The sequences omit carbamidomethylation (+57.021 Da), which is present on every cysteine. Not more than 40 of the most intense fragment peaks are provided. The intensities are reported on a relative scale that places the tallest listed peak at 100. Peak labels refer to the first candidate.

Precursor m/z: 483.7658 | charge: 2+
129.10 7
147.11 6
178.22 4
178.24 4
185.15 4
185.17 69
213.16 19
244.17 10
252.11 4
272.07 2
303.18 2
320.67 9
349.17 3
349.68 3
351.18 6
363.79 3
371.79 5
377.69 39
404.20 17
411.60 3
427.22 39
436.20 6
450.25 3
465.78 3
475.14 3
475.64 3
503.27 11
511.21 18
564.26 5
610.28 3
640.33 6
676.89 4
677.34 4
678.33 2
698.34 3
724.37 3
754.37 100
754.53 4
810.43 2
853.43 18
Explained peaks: 147.11 -> y1, 244.17 -> y2, 404.20 -> y3, 503.27 -> y4, 640.33 -> y5, 320.67 -> y5 2+, 349.17 -> y6 2+, 754.37 -> y7, 377.69 -> y7 2+, 853.43 -> y8, 427.22 -> y8 2+, 213.16 -> b2, 129.10 -> y1-H2O, 185.17 -> a2, 252.11 -> GGH internal, 351.18 -> VGGH internal
Peptide matches:
1) IVGGHVCPK: 99%
Modified residues: only the fixed ones
Molecular formula: C42H71N13O11S
Calculated monoisotopic mass: 965.5117 Da
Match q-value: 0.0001
Residues the ladder does not order: none

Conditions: Cleaved with trypsin. Run on Orbitrap Fusion Lumos, fragmented with HCD.